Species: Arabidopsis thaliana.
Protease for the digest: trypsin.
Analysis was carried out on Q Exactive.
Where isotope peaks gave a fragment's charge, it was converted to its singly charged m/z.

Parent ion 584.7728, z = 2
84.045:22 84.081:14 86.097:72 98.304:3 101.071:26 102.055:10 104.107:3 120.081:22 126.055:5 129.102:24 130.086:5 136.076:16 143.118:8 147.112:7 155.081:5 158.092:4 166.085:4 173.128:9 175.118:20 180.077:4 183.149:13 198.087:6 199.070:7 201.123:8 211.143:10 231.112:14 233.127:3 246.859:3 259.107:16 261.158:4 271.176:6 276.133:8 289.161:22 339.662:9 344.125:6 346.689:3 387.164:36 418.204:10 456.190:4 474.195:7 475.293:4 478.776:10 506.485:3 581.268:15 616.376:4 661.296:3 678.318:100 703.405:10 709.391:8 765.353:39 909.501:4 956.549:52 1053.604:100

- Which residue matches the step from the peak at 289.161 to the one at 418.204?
  The observed gap, 129.043, agrees with the residue mass of glutamate (E), 129.043.

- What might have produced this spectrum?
  QFQSPYEGGR
Estimated confidence: high

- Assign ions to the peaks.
  84.05: E-H2O immonium
101.07: a1
102.06: E immonium
120.08: F immonium
136.08: Y immonium
158.09: y1-NH3
175.12: y1
259.11: b2-NH3
276.13: b2
289.16: y3
339.66: y6^2+
387.16: b3-NH3
418.20: y4
474.20: b4-NH3
581.27: y5
661.30: y6-NH3
678.32: y6
765.35: y7

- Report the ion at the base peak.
  You are looking at y6 at m/z 678.318, which corresponds to the last 6 residues (PYEGGR), charge 1+.

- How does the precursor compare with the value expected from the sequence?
  Against the calculated m/z of 584.7727, the error is +0.1 ppm.

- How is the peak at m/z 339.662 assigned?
  m/z 339.662 represents y6^2+, namely the last 6 residues (PYEGGR), charge 2+.

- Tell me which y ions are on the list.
  y1, y3, y4, y5, y6 and y7.